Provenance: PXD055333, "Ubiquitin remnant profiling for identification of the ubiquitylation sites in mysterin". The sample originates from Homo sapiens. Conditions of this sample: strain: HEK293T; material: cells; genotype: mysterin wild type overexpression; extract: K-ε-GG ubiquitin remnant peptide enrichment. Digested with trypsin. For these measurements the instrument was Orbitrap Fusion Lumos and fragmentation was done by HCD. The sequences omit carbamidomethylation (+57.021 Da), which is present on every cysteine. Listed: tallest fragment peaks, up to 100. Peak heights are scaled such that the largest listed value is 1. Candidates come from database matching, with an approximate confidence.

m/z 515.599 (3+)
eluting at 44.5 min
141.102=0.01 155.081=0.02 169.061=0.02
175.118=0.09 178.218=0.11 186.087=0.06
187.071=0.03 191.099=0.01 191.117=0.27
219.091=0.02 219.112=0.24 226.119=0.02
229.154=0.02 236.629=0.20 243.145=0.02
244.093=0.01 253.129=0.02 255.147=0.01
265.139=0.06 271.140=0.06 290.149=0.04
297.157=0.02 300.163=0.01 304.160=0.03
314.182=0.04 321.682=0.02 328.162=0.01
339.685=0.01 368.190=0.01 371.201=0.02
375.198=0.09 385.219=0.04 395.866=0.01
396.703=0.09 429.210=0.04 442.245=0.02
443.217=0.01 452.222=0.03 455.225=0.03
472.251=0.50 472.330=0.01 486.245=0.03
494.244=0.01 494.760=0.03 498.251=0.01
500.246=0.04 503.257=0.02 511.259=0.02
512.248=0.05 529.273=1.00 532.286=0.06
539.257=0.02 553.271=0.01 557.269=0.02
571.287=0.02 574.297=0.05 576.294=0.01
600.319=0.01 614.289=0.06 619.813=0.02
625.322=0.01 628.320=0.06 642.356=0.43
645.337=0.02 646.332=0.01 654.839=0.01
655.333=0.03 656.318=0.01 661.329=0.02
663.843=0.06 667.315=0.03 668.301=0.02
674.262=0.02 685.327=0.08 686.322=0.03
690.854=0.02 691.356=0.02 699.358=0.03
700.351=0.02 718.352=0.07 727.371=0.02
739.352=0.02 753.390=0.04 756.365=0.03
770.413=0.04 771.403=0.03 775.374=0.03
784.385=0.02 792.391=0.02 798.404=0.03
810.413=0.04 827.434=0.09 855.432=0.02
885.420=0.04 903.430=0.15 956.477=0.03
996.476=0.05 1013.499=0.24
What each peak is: 529.273 (y5), 472.251 (y4), 642.356 (y6), 191.117 (a2), 1013.499 (y10), 219.112 (b2), 236.629 (y4^2+), 903.430 (b8), 375.198 (y3), 175.118 (y1), 827.434 (y8), 718.352 (b6), 663.843 (y12^2+), 186.087 (int. GQ), 628.320 (y11^2+), 532.286 (b4), 265.139 (y5^2+), 996.476 (y10-NH3), 512.248 (y5-NH3), 385.219 (int. AAK[GG]), 429.210 (int. K[GG]GE), 885.420 (b8-H2O), 314.182 (int. AK[GG]), 500.246 (b9-NH3^2+), 770.413 (y7), 810.413 (y8-NH3), 753.390 (y7-NH3), 290.149 (b3), 775.374 (b7), 455.225 (y4-NH3), 304.160 (y2), 452.222 (b8^2+), 699.358 (y13^2+), 956.477 (y9), 187.071 (int. GE), 655.333 (y12-NH3^2+), 226.119 (int. GPA), 371.201 (int. AK[GG]G), 155.081 (int. GP), 619.813 (y11-NH3^2+), 169.061 (int. GE-H2O), 321.682 (y6^2+), 511.259 (y5-H2O), 443.217 (b8-H2O^2+), 654.839 (y12-H2O^2+), 244.093 (int. GEG), 498.251 (y10-H2O^2+)
Leading candidate: FAAK[GG]GEGQLGPAER
ID confidence: 0.99
Competing matches: n/a
PTMs: a diglycine remnant of ubiquitin on K4; Molecular formula: C66H105N21O22; Bond coverage: 13 of 13; Protein: Elongation factor 2 (EEF2, P13639); Position in protein: 236-249; Stretches of unproven order: none